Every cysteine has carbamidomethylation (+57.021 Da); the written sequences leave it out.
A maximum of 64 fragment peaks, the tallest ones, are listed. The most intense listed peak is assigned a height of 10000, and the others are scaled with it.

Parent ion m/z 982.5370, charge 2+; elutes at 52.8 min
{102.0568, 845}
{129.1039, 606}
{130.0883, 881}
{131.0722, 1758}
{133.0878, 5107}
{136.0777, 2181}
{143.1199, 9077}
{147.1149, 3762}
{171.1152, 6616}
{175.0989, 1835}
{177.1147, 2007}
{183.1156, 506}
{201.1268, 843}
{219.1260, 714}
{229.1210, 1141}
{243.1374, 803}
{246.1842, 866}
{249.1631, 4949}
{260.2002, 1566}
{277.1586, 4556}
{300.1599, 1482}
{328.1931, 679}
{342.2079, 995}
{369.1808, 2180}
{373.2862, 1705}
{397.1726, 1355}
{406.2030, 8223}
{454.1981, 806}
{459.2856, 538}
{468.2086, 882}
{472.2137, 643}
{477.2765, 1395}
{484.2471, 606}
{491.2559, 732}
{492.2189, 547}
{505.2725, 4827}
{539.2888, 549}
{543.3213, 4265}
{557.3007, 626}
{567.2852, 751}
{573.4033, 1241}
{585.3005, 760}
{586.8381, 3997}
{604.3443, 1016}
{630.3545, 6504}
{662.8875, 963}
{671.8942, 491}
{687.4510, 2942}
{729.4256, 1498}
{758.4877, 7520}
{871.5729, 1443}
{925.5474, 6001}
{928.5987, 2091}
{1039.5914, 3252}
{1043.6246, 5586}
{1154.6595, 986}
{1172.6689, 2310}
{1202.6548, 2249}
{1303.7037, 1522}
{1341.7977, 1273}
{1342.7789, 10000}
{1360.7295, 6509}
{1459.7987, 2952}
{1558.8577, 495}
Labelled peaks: y1 at 147.1149; y2 at 246.1842; y5 at 543.3213; y6 at 630.3545; y7 at 729.4256; y9 at 925.5474; y10 at 1039.5914; y11 at 1202.6548; y12 at 1303.7037; y13 at 1360.7295; y14 at 1459.7987; y15 at 1558.8577; b2 at 277.1586; b3 at 406.2030; b4 at 505.2725; b5 at 604.3443; y1-H2O at 129.1039; y1-NH3 at 130.0883; a2 at 249.1631; a4 at 477.2765; int EV-CO at 201.1268; int EV at 229.1210; int IE at 243.1374; int AEV at 300.1599; int EVV at 328.1931; int IEV at 342.2079; Imm-E at 102.0568; Imm-Y at 136.0777
Proposed peptide: YIEVVGTYNPVVSPAEVK
How sure: 0.99
Not ruled out: nothing close
Modified residues: none; Monoisotopic mass: 1963.0302 Da; Cleavages seen: 13 of 17; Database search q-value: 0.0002; Protein: Small ribosomal subunit protein bS16 (rpsP, A0A2R8A0L3); Position in protein: 33-50; Observed mass: 1963.059 Da; Residues the ladder does not order: Y1-I2, P10-V11, P14-E16

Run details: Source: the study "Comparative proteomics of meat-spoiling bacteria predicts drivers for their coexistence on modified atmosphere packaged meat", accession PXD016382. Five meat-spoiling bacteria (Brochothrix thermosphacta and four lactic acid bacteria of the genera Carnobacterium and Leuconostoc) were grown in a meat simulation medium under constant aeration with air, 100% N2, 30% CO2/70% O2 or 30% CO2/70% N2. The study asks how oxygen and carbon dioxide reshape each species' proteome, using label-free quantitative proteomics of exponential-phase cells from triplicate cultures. Enzyme: trypsin. Run on Q Exactive HF-X, fragmented with HCD.